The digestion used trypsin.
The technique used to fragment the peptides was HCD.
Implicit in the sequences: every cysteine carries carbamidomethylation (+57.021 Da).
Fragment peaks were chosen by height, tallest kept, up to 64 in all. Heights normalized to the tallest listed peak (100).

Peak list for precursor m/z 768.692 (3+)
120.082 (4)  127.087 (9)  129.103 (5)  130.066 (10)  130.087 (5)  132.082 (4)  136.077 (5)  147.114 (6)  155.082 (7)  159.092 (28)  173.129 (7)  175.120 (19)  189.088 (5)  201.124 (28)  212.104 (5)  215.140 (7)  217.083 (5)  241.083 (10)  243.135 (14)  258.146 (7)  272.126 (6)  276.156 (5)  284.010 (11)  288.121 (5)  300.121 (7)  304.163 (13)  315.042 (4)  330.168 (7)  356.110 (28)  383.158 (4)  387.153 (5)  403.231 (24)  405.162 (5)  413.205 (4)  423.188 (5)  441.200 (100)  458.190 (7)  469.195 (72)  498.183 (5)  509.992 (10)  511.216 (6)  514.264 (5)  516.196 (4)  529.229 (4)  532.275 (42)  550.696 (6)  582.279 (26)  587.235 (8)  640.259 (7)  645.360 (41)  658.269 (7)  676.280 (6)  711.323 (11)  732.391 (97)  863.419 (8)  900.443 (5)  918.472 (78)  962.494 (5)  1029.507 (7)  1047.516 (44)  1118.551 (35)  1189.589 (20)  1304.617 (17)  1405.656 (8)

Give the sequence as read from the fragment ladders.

Charge 3+ and m/z 768.692 put the neutral mass of the precursor at 2303.054 Da.

y ions in order from the C-terminus, measured from water plus a proton (19.018):
y1 175.120: +156.102 = R
y2 304.163: +129.043 = E
y3 403.231: +99.068 = V
y4 532.275: +129.044 = E
y5 645.360: +113.085 = L/I
y6 732.391: +87.031 = S
y7 918.472: +186.081 = W
y8 1047.516: +129.044 = E
y9 1118.551: +71.035 = A
y10 1189.589: +71.038 = A
y11 1304.617: +115.028 = D
y12 1405.656: +101.039 = T
Step from the last y ion to MH+: 898.41 = a gap (residues unknown)

b ions read from the N-terminal end; the starting point is a proton (1.007):
b ion 241.083: +240.076 = a gap (residues unknown)
b ion 356.110: +115.027 = D
b ion 469.195: +113.085 = L/I
b ion 582.279: +113.084 = L/I
b ion 711.323: +129.044 = E

Given the precursor mass, the b ion at 711.323 and the y ion at 1405.656 break bonds that are 188.09 apart: maybe S + T; order not shown

Combined: [240.076]DLLE[188.09]TDAAEWSLEVER. These steps give only the mass of each gap. Read L as L or I.

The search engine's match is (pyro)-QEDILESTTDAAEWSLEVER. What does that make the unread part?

The gap of 240.076 is (pyro)-QE, calculated 240.075.
The gap of 188.09 is ST, calculated 188.080.
The whole peptide comes to 2303.044 Da, against 2303.054 measured.

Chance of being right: 99%
Fragment matches: 175.120 [y1], 304.163 [y2], 403.231 [y3], 532.275 [y4], 645.360 [y5], 732.391 [y6], 918.472 [y7], 1047.516 [y8], 1118.551 [y9], 1189.589 [y10], 1304.617 [y11], 1405.656 [y12], 241.083 [b2], 356.110 [b3], 469.195 [b4], 582.279 [b5], 711.323 [b6], 514.264 [y4-H2O], 1029.507 [y8-H2O], 441.200 [a4], 173.129 [int. SL-CO], 189.088 [int. ST], 201.124 [int. SL], 215.140 [int. LE-CO], 217.083 [int. ES], 243.135 [int. LE], 272.126 [int. AAE], 288.121 [int. TDA], 330.168 [int. LES], 387.153 [int. DAAE], 405.162 [int. STTD], 159.092 [Imm-W]